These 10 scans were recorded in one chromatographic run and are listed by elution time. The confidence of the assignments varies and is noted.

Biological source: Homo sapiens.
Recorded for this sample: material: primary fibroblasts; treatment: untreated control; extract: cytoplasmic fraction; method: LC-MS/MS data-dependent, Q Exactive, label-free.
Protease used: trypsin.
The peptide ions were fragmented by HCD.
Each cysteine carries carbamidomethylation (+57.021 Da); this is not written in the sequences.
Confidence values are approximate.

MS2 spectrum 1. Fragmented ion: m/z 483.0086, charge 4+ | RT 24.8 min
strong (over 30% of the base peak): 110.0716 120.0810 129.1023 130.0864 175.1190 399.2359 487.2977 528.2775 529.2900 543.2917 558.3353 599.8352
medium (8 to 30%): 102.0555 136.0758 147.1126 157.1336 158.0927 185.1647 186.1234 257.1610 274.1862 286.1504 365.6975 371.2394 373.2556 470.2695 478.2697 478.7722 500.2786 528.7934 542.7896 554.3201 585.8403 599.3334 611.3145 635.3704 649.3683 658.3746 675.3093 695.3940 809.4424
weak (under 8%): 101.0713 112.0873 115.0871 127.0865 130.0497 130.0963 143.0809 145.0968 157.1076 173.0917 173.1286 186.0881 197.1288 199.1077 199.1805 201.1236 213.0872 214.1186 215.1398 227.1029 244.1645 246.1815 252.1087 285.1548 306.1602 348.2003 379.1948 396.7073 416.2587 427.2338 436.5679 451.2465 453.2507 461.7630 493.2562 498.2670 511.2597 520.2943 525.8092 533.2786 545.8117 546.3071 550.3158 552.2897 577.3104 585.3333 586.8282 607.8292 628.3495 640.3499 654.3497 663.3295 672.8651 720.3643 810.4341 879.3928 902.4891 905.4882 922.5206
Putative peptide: RELEM(ox)FGKLNHANVVR, very strong, 99%
Monoisotopic mass: 1928.0050 Da | Stretches of unproven order: R1-E2
Ion assignments: imm. E (102.06), imm. H (110.07), imm. R-NH3 (112.09), imm. F (120.08), y1-H2O (157.11), y1-NH3 (158.09), y1 (175.12), int. AN (186.09), int. GK (186.12), int. NV (214.12), int. NH (252.11), y2-NH3 (257.16), y2 (274.19), int. ANV (285.15), b2 (286.15), y6²⁺ (348.20), a3 (371.24), y3 (373.26), y7-NH3²⁺ (396.71), b3 (399.24), y8-NH3²⁺ (453.25), y8²⁺ (461.76), y4-NH3 (470.27), y4 (487.30), a4 (500.28), y9²⁺ (525.81), b4 (528.28), y10-NH3²⁺ (545.81), y10²⁺ (554.32), y5 (558.34), b5-CH4SO (611.31), b5 (675.31), y6 (695.39), y7 (809.44), b7 (879.39), y8-NH3 (905.49), y8 (922.52)

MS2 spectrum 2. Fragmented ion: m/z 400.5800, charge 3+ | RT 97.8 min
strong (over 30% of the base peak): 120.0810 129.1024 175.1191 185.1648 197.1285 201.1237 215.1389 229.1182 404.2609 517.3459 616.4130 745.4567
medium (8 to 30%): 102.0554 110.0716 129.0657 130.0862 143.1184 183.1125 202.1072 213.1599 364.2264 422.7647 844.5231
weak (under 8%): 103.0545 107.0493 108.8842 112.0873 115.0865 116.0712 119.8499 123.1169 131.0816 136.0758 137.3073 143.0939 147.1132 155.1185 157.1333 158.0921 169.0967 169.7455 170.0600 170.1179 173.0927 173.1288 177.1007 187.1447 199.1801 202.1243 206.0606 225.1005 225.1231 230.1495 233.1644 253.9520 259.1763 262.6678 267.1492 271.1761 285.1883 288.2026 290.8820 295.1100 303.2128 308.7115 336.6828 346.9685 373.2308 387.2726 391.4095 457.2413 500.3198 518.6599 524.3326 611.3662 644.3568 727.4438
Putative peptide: EILVEVLTKR, strong, 90%
Monoisotopic mass: 1198.7285 Da | Stretches of unproven order: E1-L3
Ion assignments: a1 (102.06), imm. R-NH3 (112.09), y1-NH3 (158.09), y1 (175.12), a2 (215.14), b2-H2O (225.12), y4²⁺ (259.18), y2 (303.21), y5²⁺ (308.71), y6-H2O²⁺ (364.23), y6²⁺ (373.23), y3 (404.26), y7²⁺ (422.76), y4-NH3 (500.32), y4 (517.35), y5 (616.41), y6-H2O (727.44), y6 (745.46), y7 (844.52)

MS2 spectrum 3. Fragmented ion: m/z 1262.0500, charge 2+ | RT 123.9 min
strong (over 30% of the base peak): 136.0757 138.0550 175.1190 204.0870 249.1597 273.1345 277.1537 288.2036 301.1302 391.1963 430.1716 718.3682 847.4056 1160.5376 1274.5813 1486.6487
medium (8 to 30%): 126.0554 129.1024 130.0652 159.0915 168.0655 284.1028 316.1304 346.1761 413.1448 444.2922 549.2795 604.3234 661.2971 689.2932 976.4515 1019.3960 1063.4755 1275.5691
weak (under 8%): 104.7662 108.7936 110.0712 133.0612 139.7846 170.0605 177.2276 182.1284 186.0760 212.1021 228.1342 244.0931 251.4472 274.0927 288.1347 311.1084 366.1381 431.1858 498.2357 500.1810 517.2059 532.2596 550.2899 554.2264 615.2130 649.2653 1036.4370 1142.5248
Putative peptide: YLNWESDQPDNPSEENCGVIR with an M+1 precursor, strong, 90%
Monoisotopic mass: 2521.0816 Da | Stretches of unproven order: Y1-L2, W4-Q8, P9-D10, G18-V19
Ion assignments: imm. Y (136.08), imm. W (159.09), y1 (175.12), int. NP (212.10), int. LN (228.13), int. DQ (244.09), a2 (249.16), int. NW-CO (273.13), b2 (277.15), int. WE-CO (288.13), y2 (288.20), int. NW (301.13), int. WE (316.13), b3 (391.20), int. NWE (430.17), y4 (444.29), int. NWES (517.21), y5 (604.32), b5-NH3 (689.29), y6 (718.37), y7 (847.41), y8 (976.45), b8 (1036.44), y9 (1063.48), y10-H2O (1142.52), y10 (1160.54), y11 (1274.58), y13 (1486.65)

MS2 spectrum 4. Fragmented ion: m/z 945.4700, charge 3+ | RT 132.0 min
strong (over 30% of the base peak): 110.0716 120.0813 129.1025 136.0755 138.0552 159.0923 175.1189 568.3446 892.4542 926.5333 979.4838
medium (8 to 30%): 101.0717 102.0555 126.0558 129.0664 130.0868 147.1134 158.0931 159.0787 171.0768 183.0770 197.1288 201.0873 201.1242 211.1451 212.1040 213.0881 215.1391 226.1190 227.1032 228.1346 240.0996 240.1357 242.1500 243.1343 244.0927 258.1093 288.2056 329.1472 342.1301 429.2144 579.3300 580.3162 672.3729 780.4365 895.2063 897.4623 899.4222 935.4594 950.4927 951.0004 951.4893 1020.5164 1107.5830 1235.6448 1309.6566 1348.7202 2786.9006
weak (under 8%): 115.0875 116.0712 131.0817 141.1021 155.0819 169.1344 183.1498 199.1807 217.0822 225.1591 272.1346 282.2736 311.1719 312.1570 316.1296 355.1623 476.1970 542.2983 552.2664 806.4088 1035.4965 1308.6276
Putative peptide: TSSAELSTSAPDEPLLQKSPSESFIGR, strong, 90%
Monoisotopic mass: 2833.3981 Da | Stretches of unproven order: T1-E5, L6-A10, P11-L15, S21-E22, S23-G26
Ion assignments: imm. Q (101.07), imm. E (102.06), imm. F (120.08), y1-NH3 (158.09), b2-H2O (171.08), y1 (175.12), b3-H2O (258.11), b4-H2O (329.15), int. PDE (342.13), b5 (476.20), int. PDEPL (552.27), y5 (579.33), y8 (892.45), y17²⁺ (950.49), y9 (979.48), b20²⁺ (1020.52), y10 (1107.58), y11 (1235.64), y12 (1348.72)

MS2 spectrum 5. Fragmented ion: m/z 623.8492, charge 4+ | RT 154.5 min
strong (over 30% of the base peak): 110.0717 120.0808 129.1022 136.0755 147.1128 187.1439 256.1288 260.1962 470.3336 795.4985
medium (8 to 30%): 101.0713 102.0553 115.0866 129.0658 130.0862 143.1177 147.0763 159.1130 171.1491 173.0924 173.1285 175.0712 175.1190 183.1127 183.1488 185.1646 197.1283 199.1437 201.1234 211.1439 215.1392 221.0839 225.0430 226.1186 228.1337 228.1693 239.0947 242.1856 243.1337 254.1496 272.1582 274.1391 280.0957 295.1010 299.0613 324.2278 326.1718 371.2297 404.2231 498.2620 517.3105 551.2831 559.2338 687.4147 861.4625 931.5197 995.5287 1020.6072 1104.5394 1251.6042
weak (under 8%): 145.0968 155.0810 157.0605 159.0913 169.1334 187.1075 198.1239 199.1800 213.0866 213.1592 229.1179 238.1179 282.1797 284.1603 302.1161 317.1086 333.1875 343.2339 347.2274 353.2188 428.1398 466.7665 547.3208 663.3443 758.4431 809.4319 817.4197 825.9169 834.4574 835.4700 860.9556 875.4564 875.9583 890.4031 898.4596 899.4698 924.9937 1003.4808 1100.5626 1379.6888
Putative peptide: SSVVTAVKFTISDHPQPIDPLLK, strong, 90%
Monoisotopic mass: 2491.3686 Da | Stretches of unproven order: V4-H14, P15-Q16, P17-D19
Ion assignments: imm. Q (101.07), imm. H (110.07), imm. F (120.08), y1-H2O (129.10), y1-NH3 (130.09), a2 (147.08), y1 (147.11), b2-H2O (157.06), b2 (175.07), y3²⁺ (187.14), y2-H2O (242.19), int. VTA-H2O (254.15), b3-H2O (256.13), y2 (260.20), int. VTA (272.16), b3 (274.14), int. PLL (324.23), int. PID (326.17), int. VVTA (371.23), y4 (470.33), int. PQPID (551.28), y7 (795.50), y9 (1020.61)

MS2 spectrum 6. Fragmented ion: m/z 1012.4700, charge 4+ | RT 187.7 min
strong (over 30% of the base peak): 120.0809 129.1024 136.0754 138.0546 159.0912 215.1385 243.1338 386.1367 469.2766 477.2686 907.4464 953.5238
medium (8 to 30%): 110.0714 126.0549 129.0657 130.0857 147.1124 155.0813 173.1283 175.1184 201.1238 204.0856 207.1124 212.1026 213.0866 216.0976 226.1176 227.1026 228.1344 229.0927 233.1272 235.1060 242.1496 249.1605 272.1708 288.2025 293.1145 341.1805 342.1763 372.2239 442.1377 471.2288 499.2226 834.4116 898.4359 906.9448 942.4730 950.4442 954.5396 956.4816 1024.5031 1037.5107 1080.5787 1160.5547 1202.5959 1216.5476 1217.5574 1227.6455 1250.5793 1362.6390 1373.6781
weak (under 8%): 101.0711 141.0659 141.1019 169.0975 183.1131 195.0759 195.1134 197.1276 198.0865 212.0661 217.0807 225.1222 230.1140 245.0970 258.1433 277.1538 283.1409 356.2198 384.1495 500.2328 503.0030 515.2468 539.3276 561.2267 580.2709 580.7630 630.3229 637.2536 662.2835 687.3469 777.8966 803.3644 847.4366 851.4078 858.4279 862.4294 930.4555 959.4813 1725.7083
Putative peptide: AYSQEEITQ(deam)GFEETGDTLYAPYSTHFQLQNQPPQK, weak, 60%; or AYSQEEITQGFEETGDTLYAPYSTHFQLQNQPPQK with an M+1 precursor, very weak, 20%; or AYSQ(deam)EEITQGFEETGDTLYAPYSTHFQLQNQPPQK, very weak, 10%
Ion assignments under the best match: imm. Q (101.07), imm. H (110.07), imm. F (120.08), y1-H2O (129.10), y1-NH3 (130.09), imm. Y (136.08), y1 (147.11), a2 (207.11), b2 (235.11), y2-NH3 (258.14), y3 (372.22), y4 (469.28), int. QEEI (500.23), b5-H2O (561.23), y14²⁺ (858.43), y15-NH3²⁺ (898.44), y16²⁺ (942.47), y9 (1080.58), y10 (1227.65)

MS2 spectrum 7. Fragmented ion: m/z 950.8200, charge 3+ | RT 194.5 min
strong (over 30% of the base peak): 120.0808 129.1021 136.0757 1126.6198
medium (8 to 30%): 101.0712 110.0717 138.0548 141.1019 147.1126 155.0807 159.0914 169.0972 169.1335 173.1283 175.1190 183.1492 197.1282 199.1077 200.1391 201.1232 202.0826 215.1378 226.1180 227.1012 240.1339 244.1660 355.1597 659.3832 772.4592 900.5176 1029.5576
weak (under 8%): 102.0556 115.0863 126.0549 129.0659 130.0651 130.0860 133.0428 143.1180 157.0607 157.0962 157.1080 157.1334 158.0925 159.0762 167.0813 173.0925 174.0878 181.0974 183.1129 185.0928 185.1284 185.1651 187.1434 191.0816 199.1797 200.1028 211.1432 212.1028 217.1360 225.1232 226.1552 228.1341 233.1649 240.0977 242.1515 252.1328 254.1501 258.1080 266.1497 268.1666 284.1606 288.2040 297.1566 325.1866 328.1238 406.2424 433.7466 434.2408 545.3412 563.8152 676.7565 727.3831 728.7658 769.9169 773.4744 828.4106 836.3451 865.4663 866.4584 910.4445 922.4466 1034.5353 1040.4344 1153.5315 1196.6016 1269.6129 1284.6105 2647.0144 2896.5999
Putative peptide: NSSGLGFSFSREDNLIPEQINASIVR, strong, 90%
Monoisotopic mass: 2849.4308 Da | Stretches of unproven order: N1-S2, S3-L5, G6-I16, A22-V25
Ion assignments: imm. Q (101.07), imm. E (102.06), imm. F (120.08), y1-H2O (157.11), y1-NH3 (158.09), a2 (174.09), y1 (175.12), b2 (202.08), int. GLG (228.13), b4-H2O (328.12), int. PEQ (355.16), y5 (545.34), y10²⁺ (563.82), y6 (659.38), y7 (772.46), y8 (900.52), y9 (1029.56), y10 (1126.62), y21²⁺ (1196.60)

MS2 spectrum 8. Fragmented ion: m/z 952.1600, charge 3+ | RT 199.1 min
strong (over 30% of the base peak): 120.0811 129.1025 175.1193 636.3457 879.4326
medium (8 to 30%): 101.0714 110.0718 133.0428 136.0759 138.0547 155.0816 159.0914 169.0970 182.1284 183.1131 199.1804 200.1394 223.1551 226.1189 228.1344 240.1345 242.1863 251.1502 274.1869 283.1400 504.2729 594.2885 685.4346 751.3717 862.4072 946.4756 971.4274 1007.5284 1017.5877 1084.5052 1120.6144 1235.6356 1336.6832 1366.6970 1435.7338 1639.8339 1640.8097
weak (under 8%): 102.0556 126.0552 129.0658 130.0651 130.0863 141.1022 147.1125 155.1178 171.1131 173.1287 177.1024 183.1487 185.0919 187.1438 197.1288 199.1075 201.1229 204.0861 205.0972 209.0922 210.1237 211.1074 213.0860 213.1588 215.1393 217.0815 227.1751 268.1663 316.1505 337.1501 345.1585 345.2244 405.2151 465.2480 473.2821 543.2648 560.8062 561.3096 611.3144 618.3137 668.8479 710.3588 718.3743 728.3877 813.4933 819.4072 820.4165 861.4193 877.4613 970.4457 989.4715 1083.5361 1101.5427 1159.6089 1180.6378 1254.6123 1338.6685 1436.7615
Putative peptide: QVGNKTECALLGFVTDLKQDYQAVR with an M+1 precursor, strong, 90%
Monoisotopic mass: 2852.4491 Da | Stretches of unproven order: Q1-V2, G3-L10, G12-F13
Ion assignments: a1 (101.07), imm. E (102.06), imm. F (120.08), imm. C(cam) (133.04), imm. Y (136.08), int. LG (171.11), int. VT-CO (173.13), y1 (175.12), int. GF-CO (177.10), int. VT-H2O (183.11), int. LL-CO (199.18), a2 (200.14), int. VT (201.12), int. GF (205.10), b2-H2O (210.12), b2-NH3 (211.11), int. TD (217.08), int. LL (227.18), b2 (228.13), int. LK (242.19), y2 (274.19), int. VTD (316.15), int. CAL (345.16), y3 (345.22), int. GFVT (405.22), y4 (473.28), y8²⁺ (504.27), y9²⁺ (560.81), y9²⁺ M+1 (561.31), b6-NH3 (611.31), y10²⁺ (618.31), y5 (636.35), y11²⁺ (668.85), y12²⁺ (718.37), y6 (751.37), y14²⁺ (820.42), y7-H2O (861.42), y7-NH3 (862.41), y7 (879.43), b9-H2O (970.45), b9-NH3 (971.43), y8 (1007.53), b10-H2O (1083.54), b10-NH3 (1084.51), b10 (1101.54), y9 (1120.61), y10 (1235.64), b12-NH3 (1254.61), y11 (1336.68), y12 (1435.73), y14 (1639.83)

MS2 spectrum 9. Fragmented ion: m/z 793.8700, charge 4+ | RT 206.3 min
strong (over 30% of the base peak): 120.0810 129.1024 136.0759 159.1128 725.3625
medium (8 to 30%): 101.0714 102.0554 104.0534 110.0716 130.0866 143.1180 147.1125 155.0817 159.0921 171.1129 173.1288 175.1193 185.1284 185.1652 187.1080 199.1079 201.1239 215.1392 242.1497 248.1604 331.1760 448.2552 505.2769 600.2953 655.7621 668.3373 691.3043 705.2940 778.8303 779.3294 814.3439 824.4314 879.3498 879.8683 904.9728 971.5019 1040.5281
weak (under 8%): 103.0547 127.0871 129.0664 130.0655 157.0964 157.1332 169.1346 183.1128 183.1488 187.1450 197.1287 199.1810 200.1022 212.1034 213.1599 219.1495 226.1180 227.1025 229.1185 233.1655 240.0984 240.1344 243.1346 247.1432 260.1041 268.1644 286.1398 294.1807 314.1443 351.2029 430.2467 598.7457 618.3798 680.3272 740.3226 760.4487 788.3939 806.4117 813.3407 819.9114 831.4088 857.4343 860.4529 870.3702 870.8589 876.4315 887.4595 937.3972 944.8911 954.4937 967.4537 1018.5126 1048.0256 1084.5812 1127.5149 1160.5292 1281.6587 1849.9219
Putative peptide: KYCGSGFHGSDNVFSNMQALFVGYGPGFK with an M+1 precursor, strong, 90%
Monoisotopic mass: 3170.4379 Da | Stretches of unproven order: K1-H8, G9-D11, S15-M17, Q18-A19
Ion assignments: imm. Q (101.07), imm. M (104.05), imm. H (110.07), imm. F (120.08), int. GP-CO (127.09), y1-H2O (129.10), y1-NH3 (130.09), imm. Y (136.08), y1 (147.11), int. GP (155.08), int. VG (157.10), int. AL-CO (157.13), int. AL (185.13), int. QA (200.10), int. GPG (212.10), int. VF-CO (219.15), int. VF (247.14), int. MQ (260.10), y2 (294.18), y3 (351.20), y4-H2O (430.25), y4 (448.26), y5 (505.28), b11²⁺ (598.75), b12²⁺ (655.76), y6 (668.34), b13²⁺ (705.29), y7 (725.36), b14²⁺ (778.83), b14²⁺ M+1 (779.33), b15-H2O²⁺ (813.34), y8 (824.43), b16-H2O²⁺ (870.37), b16-NH3²⁺ (870.86), b8 (937.40), b17²⁺ (944.89), y9 (971.50), y10 (1084.58)

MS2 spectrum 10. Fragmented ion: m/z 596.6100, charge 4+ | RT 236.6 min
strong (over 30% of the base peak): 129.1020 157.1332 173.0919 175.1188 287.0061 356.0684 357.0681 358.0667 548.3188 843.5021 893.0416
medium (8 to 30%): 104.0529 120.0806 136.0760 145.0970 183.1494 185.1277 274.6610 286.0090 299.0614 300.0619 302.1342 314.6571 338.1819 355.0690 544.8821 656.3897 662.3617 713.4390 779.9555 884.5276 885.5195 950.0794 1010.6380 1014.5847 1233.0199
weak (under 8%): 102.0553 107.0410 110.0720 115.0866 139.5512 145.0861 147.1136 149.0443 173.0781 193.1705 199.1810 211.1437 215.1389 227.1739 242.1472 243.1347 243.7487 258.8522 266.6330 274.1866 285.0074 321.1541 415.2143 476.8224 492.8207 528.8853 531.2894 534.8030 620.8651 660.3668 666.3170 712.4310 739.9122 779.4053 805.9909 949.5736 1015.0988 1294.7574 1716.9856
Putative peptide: ALTAEIVKTIRDIIALNPLYR, strong, 90%
Monoisotopic mass: 2382.3999 Da | Stretches of unproven order: A1-L2, T3-E5, K8-D12, I13-L16, P18-L19
Ion assignments: imm. E (102.06), imm. Y (136.08), a2 (157.13), y1 (175.12), b2 (185.13), y4²⁺ (274.66), int. TAE (302.13), y2-NH3 (321.15), y2 (338.18), y4-NH3 (531.29), y4 (548.32), b12²⁺ (656.39), y5 (662.36), y14²⁺ (843.50), y15-NH3²⁺ (884.53), y15²⁺ (893.04), y16²⁺ (949.57), y16²⁺ M+1 (950.08), b19-NH3²⁺ (1015.10)